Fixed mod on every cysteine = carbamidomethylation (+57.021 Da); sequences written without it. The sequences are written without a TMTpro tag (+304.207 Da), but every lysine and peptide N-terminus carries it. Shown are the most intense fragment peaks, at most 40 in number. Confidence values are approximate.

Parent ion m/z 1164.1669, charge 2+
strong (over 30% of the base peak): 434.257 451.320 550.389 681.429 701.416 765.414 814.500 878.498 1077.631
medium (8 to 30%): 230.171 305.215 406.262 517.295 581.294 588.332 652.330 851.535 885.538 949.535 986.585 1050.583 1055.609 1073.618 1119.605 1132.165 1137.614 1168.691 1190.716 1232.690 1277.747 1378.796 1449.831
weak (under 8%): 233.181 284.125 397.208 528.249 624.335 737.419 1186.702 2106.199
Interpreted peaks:
451.320: y1
550.389: y2
681.429: y3
851.535: y5
1077.631: y7
1190.716: y8
1277.747: y9
1378.796: y10
1449.831: y11
434.257: b1
581.294: b2
652.330: b3
765.414: b4
878.498: b5
949.535: b6
1050.583: b7
1137.614: b8
517.295: b2-CH4SO
588.332: b3-CH4SO
701.416: b4-CH4SO
814.500: b5-CH4SO
885.538: b6-CH4SO
986.585: b7-CH4SO
1073.618: b8-CH4SO
1119.605: b8-H2O
1186.702: b9-CH4SO
1232.690: b9-H2O
406.262: a1
624.335: a3
737.419: a4
1132.165: p-CH4SO++
284.125: int PEG
397.208: int LPEG
528.249: int PEGIM
305.215: whole tag
Proposed sequence: EM(+15.99)ALLATSLPEGIMVK
Estimated probability: 0.99
Next best: nothing close
Calculated monoisotopic mass: 2326.3137 Da | Error: +2.4 ppm | Matched intensity: 92% | Backbone bonds with an ion: 13 of 15 | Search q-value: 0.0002 | Protein: (E3-independent) E2 ubiquitin-conjugating enzyme (UBE2O, Q9C0C9) | Taxon: Homo sapiens | Precursor neutral mass: 2326.319 Da | Residues the ladder does not order: P10-E11, G12-I13

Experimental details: Sample details: organism: Homo sapiens; influenza A virus; strain: A549; material: cells; fraction: F13. Protease: trypsin. For these spectra the fragmentation method was HCD.